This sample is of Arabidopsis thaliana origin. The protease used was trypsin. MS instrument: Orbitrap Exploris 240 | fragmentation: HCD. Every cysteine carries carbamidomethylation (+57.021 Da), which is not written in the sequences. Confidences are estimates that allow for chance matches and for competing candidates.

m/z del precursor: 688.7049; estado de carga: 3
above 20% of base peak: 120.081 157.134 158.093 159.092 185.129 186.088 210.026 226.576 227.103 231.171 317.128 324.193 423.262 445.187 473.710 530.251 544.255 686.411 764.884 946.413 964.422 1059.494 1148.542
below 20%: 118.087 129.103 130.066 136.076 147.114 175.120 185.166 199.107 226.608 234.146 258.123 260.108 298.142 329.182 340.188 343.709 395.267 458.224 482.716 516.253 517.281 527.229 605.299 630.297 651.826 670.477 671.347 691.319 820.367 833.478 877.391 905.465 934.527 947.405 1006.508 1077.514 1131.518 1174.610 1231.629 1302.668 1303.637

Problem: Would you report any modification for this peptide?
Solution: Yes. Modification list: cyclisation to pyroglutamate on the N-terminus.

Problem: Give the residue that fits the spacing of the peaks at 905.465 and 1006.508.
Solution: A gap of 101.043 fits threonine (T), residue mass 101.048.

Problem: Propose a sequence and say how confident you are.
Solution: (-17.03)-QIVVLPEAGPATGFELFHR [high, 99%]

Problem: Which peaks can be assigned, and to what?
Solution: immonium F at 120.081; y(1)-NH3 at 158.093; y(1) at 175.120; internal-PEA at 298.142; b(3) at 324.193; internal-LPE at 340.188; a(4) at 395.267; b(4) at 423.262; y(14)++ at 764.884; b(8) at 833.478; y(7) at 905.465; y(8) at 1006.508; y(10) at 1174.610; y(11) at 1231.629; y(12) at 1302.668